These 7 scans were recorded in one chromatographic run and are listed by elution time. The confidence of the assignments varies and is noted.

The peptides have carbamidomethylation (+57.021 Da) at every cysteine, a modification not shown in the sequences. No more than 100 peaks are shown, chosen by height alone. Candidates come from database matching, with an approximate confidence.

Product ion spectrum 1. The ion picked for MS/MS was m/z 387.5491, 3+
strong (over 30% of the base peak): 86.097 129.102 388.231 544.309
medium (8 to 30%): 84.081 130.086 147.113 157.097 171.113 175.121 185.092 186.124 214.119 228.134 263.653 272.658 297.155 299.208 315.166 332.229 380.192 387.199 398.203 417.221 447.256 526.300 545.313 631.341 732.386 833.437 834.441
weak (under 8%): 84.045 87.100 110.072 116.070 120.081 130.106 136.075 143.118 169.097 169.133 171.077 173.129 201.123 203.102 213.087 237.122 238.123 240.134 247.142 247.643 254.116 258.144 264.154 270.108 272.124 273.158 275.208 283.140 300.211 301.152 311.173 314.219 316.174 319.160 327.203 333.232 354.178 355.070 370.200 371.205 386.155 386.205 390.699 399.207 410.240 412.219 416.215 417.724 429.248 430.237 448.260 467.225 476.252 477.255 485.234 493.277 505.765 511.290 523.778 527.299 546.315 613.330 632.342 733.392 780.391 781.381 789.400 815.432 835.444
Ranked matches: {"IGGVTTSPDGKK isolated at M+1": "firm"}
PTMs: none
Taxon: Segatella baroniae
Ion assignments: 84.08 = Imm-K-NH3, 86.10 = Imm-L/I, 87.10 = Imm-L/I 13C, 129.10 = y1-H2O, 130.09 = y1-NH3, 130.11 = y1-H2O 13C, 143.12 = a2, 147.11 = y1, 157.10 = GV internal, 171.11 = b2, 173.13 = VT-CO internal, 185.09 = SP internal, 186.12 = GK internal, 201.12 = VT internal, 203.10 = TT internal, 213.09 = PD internal, 214.12 = GGV internal, 228.13 = b3, 240.13 = GVT-H2O internal, 258.14 = GVT internal, 263.65 = y5-H2O^2, 264.15 = y5-H2O^2 13C, 270.11 = PDG internal, 272.66 = y5^2, 273.16 = y5^2 13C, 275.21 = y2, 299.21 = a4, 300.21 = a4 13C, 301.15 = DGK internal, 314.22 = y3-H2O, 315.17 = GGVT internal, 316.17 = y6^2, 327.20 = b4, 332.23 = y3, 333.23 = y3 13C, 398.20 = PDGK internal, 399.21 = PDGK internal 13C, 410.24 = b5-H2O, 417.22 = y8^2, 417.72 = y8^2 13C, 429.25 = y4-H2O, 447.26 = y4, 448.26 = y4 13C, 511.29 = b6-H2O, 523.78 = y11^2, 526.30 = y5-H2O, 527.30 = y5-H2O 13C, 544.31 = y5, 545.31 = y5 13C, 546.32 = y5 13C2, 613.33 = y6-H2O, 631.34 = y6, 632.34 = y6 13C, 732.39 = y7, 733.39 = y7 13C, 815.43 = y8-H2O, 833.44 = y8, 834.44 = y8 13C, 835.44 = y8 13C2

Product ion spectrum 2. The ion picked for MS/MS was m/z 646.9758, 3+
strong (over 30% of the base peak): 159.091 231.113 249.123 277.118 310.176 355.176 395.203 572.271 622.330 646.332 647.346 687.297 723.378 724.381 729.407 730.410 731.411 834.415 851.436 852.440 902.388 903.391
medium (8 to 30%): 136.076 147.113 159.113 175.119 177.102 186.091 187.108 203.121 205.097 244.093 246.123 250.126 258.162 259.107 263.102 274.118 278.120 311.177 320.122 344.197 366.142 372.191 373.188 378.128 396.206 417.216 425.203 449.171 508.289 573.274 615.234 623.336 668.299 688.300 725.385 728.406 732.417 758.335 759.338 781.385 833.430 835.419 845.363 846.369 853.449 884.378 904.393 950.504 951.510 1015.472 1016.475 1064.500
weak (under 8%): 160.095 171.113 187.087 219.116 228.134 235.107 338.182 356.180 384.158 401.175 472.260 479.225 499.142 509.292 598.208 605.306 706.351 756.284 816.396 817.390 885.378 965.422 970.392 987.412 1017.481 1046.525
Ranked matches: {"VSWVDDNGNVQTNLGYR isolated at M+2": "good", "VSWVDDN[Deamidated]GNVQTNLGYR isolated at M+1": "speculative"}
Either deamidation, or the instrument picked a heavier isotope.
PTMs: none
Taxon: Segatella baroniae
Ion assignments (first sequence): 136.08 = Imm-Y, 159.09 = Imm-W, 159.11 = a2, 160.10 = Imm-W 13C, 175.12 = y1, 187.11 = b2, 338.18 = y2, 355.18 = b3-H2O, 356.18 = b3-H2O 13C, 373.19 = b3, 395.20 = y3, 396.21 = y3 13C, 417.22 = y7-H2O^2, 472.26 = b4, 508.29 = y4, 509.29 = y4 13C, 605.31 = y5-NH3, 622.33 = y5, 623.34 = y5 13C, 706.35 = y6-NH3, 723.38 = y6, 724.38 = y6 13C, 725.39 = y6 13C2, 833.43 = y7-H2O, 834.42 = y7-NH3, 835.42 = y7-NH3 13C, 851.44 = y7, 852.44 = y7 13C, 853.45 = y7 13C2, 950.50 = y8, 951.51 = y8 13C, 970.39 = b9-NH3, 987.41 = b9

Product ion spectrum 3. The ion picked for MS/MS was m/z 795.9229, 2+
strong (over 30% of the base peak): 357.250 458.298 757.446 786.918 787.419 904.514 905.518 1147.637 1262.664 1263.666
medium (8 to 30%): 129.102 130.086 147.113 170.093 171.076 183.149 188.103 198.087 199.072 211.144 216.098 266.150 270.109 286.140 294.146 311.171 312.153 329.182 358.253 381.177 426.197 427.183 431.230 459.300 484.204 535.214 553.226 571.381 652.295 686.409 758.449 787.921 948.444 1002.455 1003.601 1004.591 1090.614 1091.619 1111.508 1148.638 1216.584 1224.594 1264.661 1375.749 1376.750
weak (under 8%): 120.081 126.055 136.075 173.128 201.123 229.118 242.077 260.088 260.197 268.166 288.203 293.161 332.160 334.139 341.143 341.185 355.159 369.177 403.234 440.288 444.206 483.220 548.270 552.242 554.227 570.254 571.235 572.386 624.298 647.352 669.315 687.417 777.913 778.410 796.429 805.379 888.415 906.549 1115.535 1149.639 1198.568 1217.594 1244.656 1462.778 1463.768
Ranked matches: {"QSLN[Deamidated]GSVFADITPIK": "firm"}
PTMs: deamidation on N4
Taxon: Segatella baroniae
Ion assignments: 120.08 = Imm-F, 129.10 = y1-H2O, 130.09 = y1-NH3, 147.11 = y1, 173.13 = SL-CO internal, 183.15 = PI-CO internal, 188.10 = a2, 198.09 = b2-H2O, 199.07 = b2-NH3, 201.12 = SL internal, 211.14 = PI internal, 216.10 = b2, 229.12 = LN[Deamidated] internal, 242.08 = N[Deamidated]GS-H2O internal, 260.09 = N[Deamidated]GS internal, 260.20 = y2, 286.14 = LN[Deamidated]G internal, 311.17 = b3-H2O, 312.15 = b3-NH3, 329.18 = b3, 334.14 = FAD internal, 357.25 = y3, 358.25 = y3 13C, 426.20 = b4-H2O, 427.18 = b4-NH3, 440.29 = y4-H2O, 444.21 = b4, 458.30 = y4, 459.30 = y4 13C, 483.22 = b5-H2O, 484.20 = b5-NH3, 570.25 = b6-H2O, 571.24 = b6-NH3, 571.38 = y5, 572.39 = y5 13C, 669.32 = b7-H2O, 686.41 = y6, 687.42 = y6 13C, 757.45 = y7, 758.45 = y7 13C, 786.92 = p-H2O^2, 787.42 = p-H2O^2 13C, 787.92 = p-H2O^2 13C2, 888.42 = b9-NH3, 904.51 = y8, 905.52 = y8 13C, 1002.46 = b10-H2O, 1090.61 = y10, 1091.62 = y10 13C, 1115.54 = b11-H2O, 1147.64 = y11, 1148.64 = y11 13C, 1149.64 = y11 13C2, 1216.58 = b12-H2O, 1217.59 = b12-H2O 13C, 1244.66 = y12-H2O, 1262.66 = y12, 1263.67 = y12 13C, 1264.66 = y12 13C2, 1375.75 = y13, 1376.75 = y13 13C, 1462.78 = y14

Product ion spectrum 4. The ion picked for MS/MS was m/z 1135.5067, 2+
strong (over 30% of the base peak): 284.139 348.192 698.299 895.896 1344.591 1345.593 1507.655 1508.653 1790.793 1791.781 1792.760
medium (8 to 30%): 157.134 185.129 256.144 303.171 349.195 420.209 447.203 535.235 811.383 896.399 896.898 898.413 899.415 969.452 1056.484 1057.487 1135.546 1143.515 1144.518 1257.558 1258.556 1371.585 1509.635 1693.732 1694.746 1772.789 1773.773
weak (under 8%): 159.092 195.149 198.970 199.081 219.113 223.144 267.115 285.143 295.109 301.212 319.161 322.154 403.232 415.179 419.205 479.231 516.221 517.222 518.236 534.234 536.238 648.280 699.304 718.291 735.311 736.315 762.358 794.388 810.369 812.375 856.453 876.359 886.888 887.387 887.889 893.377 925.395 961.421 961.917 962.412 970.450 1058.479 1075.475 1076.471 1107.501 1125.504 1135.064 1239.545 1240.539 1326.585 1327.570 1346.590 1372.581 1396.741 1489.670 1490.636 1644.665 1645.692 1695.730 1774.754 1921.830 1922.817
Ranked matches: {"AIYMPWYSNSSASLYDTGDK isolated at M+1": "firm"}
PTMs: none
Taxon: Segatella baroniae
Ion assignments: 157.13 = a2, 159.09 = Imm-W, 185.13 = b2, 256.14 = PW-CO internal, 267.12 = YM-CO internal, 284.14 = PW internal, 285.14 = PW internal 13C, 295.11 = YM internal, 319.16 = y3, 348.19 = b3, 349.20 = b3 13C, 415.18 = MPW internal, 420.21 = y4, 447.20 = PWY internal, 479.23 = b4, 534.23 = PWYS internal, 535.24 = y5, 536.24 = y5 13C, 648.28 = PWYSN internal, 698.30 = y6, 699.30 = y6 13C, 735.31 = PWYSNS internal, 736.32 = PWYSNS internal 13C, 762.36 = b6, 811.38 = y7, 886.89 = y16-H2O^2, 887.39 = y16-NH3^2, 887.89 = y16-NH3^2 13C, 895.90 = y16^2, 896.40 = y16^2 13C, 896.90 = y16^2 13C2, 898.41 = y8, 899.42 = y8 13C, 961.42 = y17^2, 961.92 = y17^2 13C, 962.41 = y17^2 13C2, 969.45 = y9, 970.45 = y9 13C, 1056.48 = y10, 1057.49 = y10 13C, 1125.50 = y11-H2O, 1143.52 = y11, 1144.52 = y11 13C, 1239.55 = y12-H2O, 1240.54 = y12-H2O 13C, 1257.56 = y12, 1258.56 = y12 13C, 1326.59 = y13-H2O, 1327.57 = y13-NH3, 1344.59 = y13, 1345.59 = y13 13C, 1346.59 = y13 13C2, 1490.64 = y14-NH3, 1507.66 = y14, 1508.65 = y14 13C, 1693.73 = y15, 1694.75 = y15 13C, 1772.79 = y16-H2O, 1773.77 = y16-NH3, 1790.79 = y16, 1791.78 = y16 13C, 1921.83 = y17

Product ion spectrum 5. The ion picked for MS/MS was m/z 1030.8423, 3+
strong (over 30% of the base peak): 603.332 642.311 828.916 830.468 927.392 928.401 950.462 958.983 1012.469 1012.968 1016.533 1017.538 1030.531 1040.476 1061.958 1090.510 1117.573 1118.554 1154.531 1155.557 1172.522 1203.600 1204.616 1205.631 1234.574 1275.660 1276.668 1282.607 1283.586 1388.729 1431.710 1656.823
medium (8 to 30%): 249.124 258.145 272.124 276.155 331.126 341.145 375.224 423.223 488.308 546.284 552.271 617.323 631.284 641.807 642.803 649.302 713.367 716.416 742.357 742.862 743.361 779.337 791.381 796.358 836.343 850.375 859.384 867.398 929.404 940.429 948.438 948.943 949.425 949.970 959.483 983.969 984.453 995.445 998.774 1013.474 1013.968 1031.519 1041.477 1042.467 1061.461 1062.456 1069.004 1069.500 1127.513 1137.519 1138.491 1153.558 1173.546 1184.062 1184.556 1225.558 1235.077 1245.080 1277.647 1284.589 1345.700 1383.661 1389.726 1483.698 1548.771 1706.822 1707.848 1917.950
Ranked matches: {"GTNQTFFATGFPIGTCLASTWNLDLVEK isolated at M+2": "firm"}
PTMs: only the fixed ones
Taxon: Segatella baroniae
Ion assignments: 258.15 = y2-H2O, 276.16 = y2, 375.22 = y3, 488.31 = y4, 603.33 = y5, 631.28 = b6-H2O, 649.30 = b6, 716.42 = y6, 779.34 = b7-NH3, 796.36 = b7, 830.47 = y7, 850.38 = b8-NH3, 867.40 = b8, 949.97 = y17-H2O^2, 950.46 = y17-NH3^2, 958.98 = y17^2, 959.48 = y17^2 13C, 1016.53 = y8, 1017.54 = y8 13C, 1117.57 = y9, 1154.53 = b11-H2O, 1172.52 = b11, 1204.62 = y10, 1275.66 = y11, 1276.67 = y11 13C, 1388.73 = y12, 1389.73 = y12 13C, 1548.77 = y13, 1706.82 = y15

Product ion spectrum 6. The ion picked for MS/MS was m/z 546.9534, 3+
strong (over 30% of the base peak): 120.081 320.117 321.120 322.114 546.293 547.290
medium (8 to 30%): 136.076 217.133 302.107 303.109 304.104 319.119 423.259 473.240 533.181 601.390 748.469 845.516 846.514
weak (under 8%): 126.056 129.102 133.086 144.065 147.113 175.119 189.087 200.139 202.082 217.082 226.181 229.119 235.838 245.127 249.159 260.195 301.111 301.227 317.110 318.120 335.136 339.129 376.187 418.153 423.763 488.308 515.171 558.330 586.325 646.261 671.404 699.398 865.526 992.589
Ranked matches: {"DTNSDIFPFIDILK isolated at M+1": "firm"}
PTMs: none
Taxon: Segatella baroniae
Ion assignments: 120.08 = Imm-F, 129.10 = y1-H2O, 147.11 = y1, 189.09 = a2, 217.08 = b2, 260.20 = y2, 317.11 = NSD internal, 376.19 = DIF internal, 418.15 = b4, 423.26 = y7^2, 423.76 = y7^2 13C, 473.24 = DIFP internal, 488.31 = y4, 515.17 = b5-H2O, 533.18 = b5, 586.33 = PFIDI internal, 601.39 = y5, 646.26 = b6, 748.47 = y6, 845.52 = y7, 846.51 = y7 13C, 992.59 = y8

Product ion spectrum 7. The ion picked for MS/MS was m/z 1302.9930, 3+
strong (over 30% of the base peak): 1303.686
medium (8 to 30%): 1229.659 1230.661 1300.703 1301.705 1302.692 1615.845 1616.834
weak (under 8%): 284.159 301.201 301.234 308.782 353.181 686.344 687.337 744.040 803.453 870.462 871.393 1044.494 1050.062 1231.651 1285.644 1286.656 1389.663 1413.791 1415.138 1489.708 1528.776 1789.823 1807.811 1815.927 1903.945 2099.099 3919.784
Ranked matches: {"GGGSLSQDNSPLYIVDGFPVSSISDIAPSEIESIDVLK isolated at M+1": "tentative"}
Ion assignments: 284.16 = PVS internal, 803.45 = y7, 1050.06 = y20^2, 1229.66 = y11, 1230.66 = y11 13C, 1300.70 = y12, 1301.71 = y12 13C, 1389.66 = b14, 1413.79 = y13, 1615.85 = y15, 1789.82 = b18-H2O, 2099.10 = y20

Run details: Sample organism: Segatella baroniae B14. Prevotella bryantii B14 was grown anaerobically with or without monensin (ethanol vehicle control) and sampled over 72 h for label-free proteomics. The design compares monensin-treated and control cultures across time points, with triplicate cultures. The sample: strain: B14; material: cells; medium: M2-B. Proteolysis was carried out with trypsin. Precursors were fragmented using HCD; instrument: Q Exactive HF.